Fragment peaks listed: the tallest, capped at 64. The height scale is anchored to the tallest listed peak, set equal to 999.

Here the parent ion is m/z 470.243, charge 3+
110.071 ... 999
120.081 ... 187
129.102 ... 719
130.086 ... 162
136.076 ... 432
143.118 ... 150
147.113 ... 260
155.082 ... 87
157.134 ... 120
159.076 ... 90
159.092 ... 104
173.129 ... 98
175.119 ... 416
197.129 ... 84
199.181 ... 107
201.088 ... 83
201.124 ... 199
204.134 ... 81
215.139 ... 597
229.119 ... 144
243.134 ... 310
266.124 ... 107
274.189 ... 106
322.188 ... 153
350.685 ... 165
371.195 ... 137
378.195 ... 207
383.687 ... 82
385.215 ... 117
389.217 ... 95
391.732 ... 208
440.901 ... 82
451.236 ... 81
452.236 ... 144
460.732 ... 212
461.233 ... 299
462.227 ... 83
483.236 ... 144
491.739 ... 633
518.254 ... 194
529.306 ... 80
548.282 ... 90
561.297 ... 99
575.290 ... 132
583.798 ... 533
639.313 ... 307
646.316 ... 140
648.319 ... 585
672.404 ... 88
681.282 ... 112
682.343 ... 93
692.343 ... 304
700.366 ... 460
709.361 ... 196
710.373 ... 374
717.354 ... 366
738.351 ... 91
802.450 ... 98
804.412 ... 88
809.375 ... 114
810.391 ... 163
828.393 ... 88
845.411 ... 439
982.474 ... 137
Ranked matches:
  LEALHQAQEVDR (0.99)
PTMs: none
Elemental formula: C59H97N19O21
Theoretical neutral mass: 1407.7106 Da
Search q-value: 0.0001
Fragment matches:
110.071 ... 999 imm H
120.081 ... 187 unknown
129.102 ... 719 unknown
130.086 ... 162 unknown
136.076 ... 432 unknown
143.118 ... 150 unknown
147.113 ... 260 unknown
155.082 ... 87 unknown
157.134 ... 120 unknown
159.076 ... 90 unknown
159.092 ... 104 unknown
173.129 ... 98 unknown
175.119 ... 416 y1
197.129 ... 84 unknown
199.181 ... 107 unknown
201.088 ... 83 int EA
201.124 ... 199 int EV-CO
204.134 ... 81 unknown
215.139 ... 597 a2
229.119 ... 144 int EV
243.134 ... 310 b2
266.124 ... 107 int HQ
274.189 ... 106 unknown
322.188 ... 153 int ALH
350.685 ... 165 unknown
371.195 ... 137 unknown
378.195 ... 207 unknown
383.687 ... 82 unknown
385.215 ... 117 unknown
389.217 ... 95 y3
391.732 ... 208 unknown
440.901 ... 82 unknown
451.236 ... 81 unknown
452.236 ... 144 unknown
460.732 ... 212 unknown
461.233 ... 299 unknown
462.227 ... 83 unknown
483.236 ... 144 unknown
491.739 ... 633 y8 2+
518.254 ... 194 y4
529.306 ... 80 unknown
548.282 ... 90 y9 2+
561.297 ... 99 unknown
575.290 ... 132 y10-NH3 2+
583.798 ... 533 y10 2+
639.313 ... 307 y11-H2O 2+
646.316 ... 140 y5
648.319 ... 585 y11 2+
672.404 ... 88 unknown
681.282 ... 112 unknown
682.343 ... 93 unknown
692.343 ... 304 unknown
700.366 ... 460 unknown
709.361 ... 196 unknown
710.373 ... 374 unknown
717.354 ... 366 y6
738.351 ... 91 unknown
802.450 ... 98 unknown
804.412 ... 88 unknown
809.375 ... 114 unknown
810.391 ... 163 unknown
828.393 ... 88 y7-NH3
845.411 ... 439 y7
982.474 ... 137 y8

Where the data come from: The sample was taken from Scophthalmus maximus. Sample details: material: liver lipid droplets; time: 48 hours post-injection; treatment: PBS injection (control). Cleavage enzyme: trypsin. MS2 spectra: HCD, acquired on Q Exactive HF.